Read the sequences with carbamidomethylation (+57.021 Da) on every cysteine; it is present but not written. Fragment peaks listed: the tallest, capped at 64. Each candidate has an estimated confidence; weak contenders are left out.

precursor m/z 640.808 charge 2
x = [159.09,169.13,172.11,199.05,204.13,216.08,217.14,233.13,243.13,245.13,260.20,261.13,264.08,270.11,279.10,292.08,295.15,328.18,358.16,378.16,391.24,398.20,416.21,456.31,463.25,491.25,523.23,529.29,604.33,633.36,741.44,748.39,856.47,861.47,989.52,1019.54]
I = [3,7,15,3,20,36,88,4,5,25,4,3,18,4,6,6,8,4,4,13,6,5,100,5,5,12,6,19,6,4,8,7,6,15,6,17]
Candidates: {"CMQIDLEMLK": "90%"}
Modified residues: only the fixed ones
Monoisotopic mass: 1279.5975 Da
Intensity explained: 13%
Bonds covered: 6 of 9
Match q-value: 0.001
Protein: AmmeMemoRadiSam system protein B (NIDE2493, D8PG16)
Annotated peaks: y2 = 260.20 | a2 = 264.08 | b2 = 292.08 | y3 = 391.24 | y5 = 633.36 | y6 = 748.39 | y7 = 861.47 | y8 = 989.52

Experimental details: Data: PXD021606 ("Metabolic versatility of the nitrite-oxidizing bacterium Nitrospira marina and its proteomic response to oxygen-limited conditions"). Sample from Nitrospira marina Nb-295. The sample: strain: Nb-295; material: cells. The digesting enzyme was trypsin. Which instrument? Q Exactive.